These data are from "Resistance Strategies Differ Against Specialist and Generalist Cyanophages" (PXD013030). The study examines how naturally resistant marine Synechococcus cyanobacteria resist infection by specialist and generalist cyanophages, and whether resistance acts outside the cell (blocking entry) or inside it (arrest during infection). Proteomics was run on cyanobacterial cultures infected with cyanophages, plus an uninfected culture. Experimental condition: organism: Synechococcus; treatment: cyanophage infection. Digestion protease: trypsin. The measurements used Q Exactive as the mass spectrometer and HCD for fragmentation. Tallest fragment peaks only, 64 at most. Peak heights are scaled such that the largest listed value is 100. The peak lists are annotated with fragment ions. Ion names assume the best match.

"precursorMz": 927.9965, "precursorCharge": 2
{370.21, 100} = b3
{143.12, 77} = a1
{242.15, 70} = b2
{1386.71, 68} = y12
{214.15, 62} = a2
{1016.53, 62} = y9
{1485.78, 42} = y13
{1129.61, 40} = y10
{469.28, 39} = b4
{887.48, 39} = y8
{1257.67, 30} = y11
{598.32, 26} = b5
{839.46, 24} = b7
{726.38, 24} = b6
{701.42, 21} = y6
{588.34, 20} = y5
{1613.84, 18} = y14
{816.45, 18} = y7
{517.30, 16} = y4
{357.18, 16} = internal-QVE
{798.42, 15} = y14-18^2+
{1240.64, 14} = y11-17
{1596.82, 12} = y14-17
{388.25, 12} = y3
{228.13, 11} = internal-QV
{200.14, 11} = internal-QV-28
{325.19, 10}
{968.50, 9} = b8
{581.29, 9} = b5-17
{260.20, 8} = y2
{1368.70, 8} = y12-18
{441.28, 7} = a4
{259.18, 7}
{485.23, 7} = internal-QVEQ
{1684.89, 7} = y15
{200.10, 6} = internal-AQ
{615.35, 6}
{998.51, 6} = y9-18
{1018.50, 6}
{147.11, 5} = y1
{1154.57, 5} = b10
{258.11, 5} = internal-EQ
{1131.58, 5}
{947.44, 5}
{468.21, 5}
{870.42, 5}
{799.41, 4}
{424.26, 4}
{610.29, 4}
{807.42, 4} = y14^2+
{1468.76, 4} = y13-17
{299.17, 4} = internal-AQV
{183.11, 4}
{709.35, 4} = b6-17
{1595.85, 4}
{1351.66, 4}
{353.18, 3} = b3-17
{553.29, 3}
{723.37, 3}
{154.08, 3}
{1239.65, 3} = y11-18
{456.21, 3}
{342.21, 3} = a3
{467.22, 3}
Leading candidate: (cam)-LAQVEQLEADLAEQLK
Match probability: 75%
Observed mass: 1853.978 Da